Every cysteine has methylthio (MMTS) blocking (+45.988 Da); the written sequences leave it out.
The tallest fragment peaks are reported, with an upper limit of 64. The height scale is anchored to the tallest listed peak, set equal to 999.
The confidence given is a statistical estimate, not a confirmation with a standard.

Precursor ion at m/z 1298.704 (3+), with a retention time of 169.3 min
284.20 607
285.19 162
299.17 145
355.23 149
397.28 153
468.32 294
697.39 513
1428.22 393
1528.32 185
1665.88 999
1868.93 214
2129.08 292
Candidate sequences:
1. AVIIASQGVLSPAFN[Deamidated]ALLFLSDPESGKDIELPTQPVR (confidence 40%)
Explained peaks:
- b3, 284.20
- b4, 397.28
- b5, 468.32
- y6, 697.39
- y26(2+), 1428.22
- y28(2+), 1528.32
- y15, 1665.88

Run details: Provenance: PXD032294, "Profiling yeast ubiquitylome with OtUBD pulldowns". This one is from Saccharomyces cerevisiae. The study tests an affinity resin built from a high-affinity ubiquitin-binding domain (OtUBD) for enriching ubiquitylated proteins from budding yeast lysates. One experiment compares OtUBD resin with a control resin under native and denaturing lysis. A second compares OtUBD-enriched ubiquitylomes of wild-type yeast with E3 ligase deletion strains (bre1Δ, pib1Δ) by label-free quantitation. Conditions of this sample: material: whole cell lysate, affinity pulldown eluate; medium: YPD; time: mid-exponential phase. Proteins were subjected to digestion with trypsin. Recorded on Q Exactive.